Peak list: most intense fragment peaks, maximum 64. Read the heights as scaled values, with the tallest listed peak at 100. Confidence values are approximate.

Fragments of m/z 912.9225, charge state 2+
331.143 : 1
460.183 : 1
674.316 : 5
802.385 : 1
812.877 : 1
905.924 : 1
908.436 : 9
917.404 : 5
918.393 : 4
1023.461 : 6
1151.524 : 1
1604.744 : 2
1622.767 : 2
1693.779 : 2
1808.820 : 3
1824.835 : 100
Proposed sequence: MAQEK(+86.04)QDPGTEFTEK
ID confidence: 0.90
PTMs: hydroxyisobutyrylation on K5
Monoisotopic mass: 1823.8247 Da
Bonds covered: 7 of 14
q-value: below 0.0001
From protein: Cytochrome P450 2S1 (Cyp2s1, Q9DBX6)
Protein positions: 277-291
Order not fixed by the main ion series: P8-K15
Marked peaks:
331.143	b3
460.183	b4
674.316	b5
802.385	b6
908.436	y8
917.404	b7
1023.461	y9
1151.524	y10
1604.744	y13-H2O
1622.767	y13
1693.779	y14
1824.835	parent

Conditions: Derived from Mus musculus. Experimental condition: material: kidney. The peptides result from digestion with trypsin. MS instrument: timsTOF Pro. Fragments with a clear isotope pattern were recalculated as singly charged ions.